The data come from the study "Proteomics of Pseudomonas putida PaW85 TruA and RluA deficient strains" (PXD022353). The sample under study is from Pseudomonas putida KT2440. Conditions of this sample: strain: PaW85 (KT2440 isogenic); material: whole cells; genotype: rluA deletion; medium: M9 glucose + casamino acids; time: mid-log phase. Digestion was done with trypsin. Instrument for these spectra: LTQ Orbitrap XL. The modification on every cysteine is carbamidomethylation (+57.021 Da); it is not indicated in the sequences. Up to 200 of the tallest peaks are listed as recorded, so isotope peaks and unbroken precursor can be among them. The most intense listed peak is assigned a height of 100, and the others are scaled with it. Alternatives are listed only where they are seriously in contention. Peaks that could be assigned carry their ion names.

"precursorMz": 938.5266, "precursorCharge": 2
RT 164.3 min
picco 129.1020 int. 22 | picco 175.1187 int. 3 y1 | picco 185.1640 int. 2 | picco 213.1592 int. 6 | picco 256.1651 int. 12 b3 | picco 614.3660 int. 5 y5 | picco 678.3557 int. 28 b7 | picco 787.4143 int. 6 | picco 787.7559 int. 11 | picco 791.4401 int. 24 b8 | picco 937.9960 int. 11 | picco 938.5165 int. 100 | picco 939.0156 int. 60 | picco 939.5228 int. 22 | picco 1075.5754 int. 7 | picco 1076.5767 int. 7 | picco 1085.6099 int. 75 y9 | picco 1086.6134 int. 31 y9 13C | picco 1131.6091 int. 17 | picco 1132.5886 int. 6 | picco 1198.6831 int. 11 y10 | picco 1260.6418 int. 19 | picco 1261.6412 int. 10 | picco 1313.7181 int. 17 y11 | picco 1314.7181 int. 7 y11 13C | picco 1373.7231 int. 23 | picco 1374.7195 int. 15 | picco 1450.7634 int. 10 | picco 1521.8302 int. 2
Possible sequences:
* ALAVAHDIPVFQPQTLR (0.99)
Intensity explained: 37% | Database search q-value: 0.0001 | Protein: Methionyl-tRNA formyltransferase (fmt, Q88RR2) | Residues whose order the peaks leave open: A1-A3, V4-H6, P9-Q12, P13-L16